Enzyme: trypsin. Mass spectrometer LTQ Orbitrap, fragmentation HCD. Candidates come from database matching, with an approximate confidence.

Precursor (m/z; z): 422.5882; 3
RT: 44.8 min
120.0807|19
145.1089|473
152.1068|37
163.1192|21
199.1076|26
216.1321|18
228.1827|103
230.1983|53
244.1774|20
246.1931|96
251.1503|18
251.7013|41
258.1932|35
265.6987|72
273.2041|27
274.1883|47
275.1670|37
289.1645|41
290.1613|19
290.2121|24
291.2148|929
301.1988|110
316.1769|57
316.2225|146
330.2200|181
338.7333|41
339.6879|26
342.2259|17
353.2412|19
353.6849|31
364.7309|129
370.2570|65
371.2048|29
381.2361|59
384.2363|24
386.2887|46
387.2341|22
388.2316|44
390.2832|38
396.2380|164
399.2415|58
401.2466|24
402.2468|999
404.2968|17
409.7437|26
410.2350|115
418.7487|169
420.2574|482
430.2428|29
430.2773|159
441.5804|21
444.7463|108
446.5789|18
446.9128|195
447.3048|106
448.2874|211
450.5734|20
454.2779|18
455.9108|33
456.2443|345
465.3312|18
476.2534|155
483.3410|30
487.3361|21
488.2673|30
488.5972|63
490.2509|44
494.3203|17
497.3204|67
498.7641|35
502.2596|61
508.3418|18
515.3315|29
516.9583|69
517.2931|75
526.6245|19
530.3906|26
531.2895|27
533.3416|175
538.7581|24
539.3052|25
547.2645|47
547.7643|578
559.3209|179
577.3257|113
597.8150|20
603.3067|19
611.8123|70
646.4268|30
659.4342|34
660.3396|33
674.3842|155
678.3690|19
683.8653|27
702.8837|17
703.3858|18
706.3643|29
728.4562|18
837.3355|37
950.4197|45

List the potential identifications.
(itraq4)-RFEELGVK(itraq4)
Reliability: 99%
Runners-up: none close

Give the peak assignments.
- 291.2148: y1
- 145.1089: whole tag
- 559.3209: b3-H2O
- 430.2773: y3-NH3
- 410.2350: b5++
- 577.3257: b3
- 447.3048: y3
- 274.1883: y1-NH3
- 289.1645: b3++
- 390.2832: y2
- 353.6849: b4++
- 488.2673: b7++
- 706.3643: b4
- 273.2041: y1-H2O
- 409.7437: y6++
- 120.0807: imm. F
- 678.3690: a4
- 216.1321: b2-NH3++

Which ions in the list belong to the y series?
y1, y2, y3 and y6.

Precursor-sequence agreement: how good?
Compared with the calculated m/z (422.5867), the error amounts to +3.5 ppm.

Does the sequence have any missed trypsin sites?
1 missed: after R1.

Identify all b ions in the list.
b3, b4, b5 and b7.